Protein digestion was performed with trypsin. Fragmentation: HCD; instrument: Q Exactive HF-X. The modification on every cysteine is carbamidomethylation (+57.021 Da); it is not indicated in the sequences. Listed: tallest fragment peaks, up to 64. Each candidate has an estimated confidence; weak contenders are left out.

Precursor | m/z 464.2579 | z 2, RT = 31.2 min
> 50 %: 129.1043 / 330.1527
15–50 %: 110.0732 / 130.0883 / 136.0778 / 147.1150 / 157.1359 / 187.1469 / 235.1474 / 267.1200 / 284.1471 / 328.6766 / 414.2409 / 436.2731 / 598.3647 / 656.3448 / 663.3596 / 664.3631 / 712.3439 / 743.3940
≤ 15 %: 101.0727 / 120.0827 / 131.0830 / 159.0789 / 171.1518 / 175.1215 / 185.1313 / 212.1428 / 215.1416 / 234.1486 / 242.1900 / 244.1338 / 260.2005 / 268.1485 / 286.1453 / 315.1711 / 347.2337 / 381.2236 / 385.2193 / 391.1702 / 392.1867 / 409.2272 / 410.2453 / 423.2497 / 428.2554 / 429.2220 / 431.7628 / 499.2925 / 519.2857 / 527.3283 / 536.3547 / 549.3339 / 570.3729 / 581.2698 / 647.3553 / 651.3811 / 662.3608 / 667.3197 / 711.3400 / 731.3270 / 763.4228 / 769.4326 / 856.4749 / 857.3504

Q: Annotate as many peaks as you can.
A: y1+ +K at 147.1150 | y2+ +S at 234.1486 | y3+ +L at 347.2337 | y5+ +GD at 519.2857 | y6+ +H at 656.3448 | y6++ at 328.6766 | y7+ +L at 769.4326 | y7++ at 385.2193 | b2+ +SA at 159.0789 | b4+ +LH at 409.2272 | y1-H2O+ at 129.1043 | y1-NH3+ at 130.0883 | a2+ at 131.0830 | internal GDL at 286.1453 | imm H at 110.0732

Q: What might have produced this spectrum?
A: SALHGDLSK
Confidence: 0.99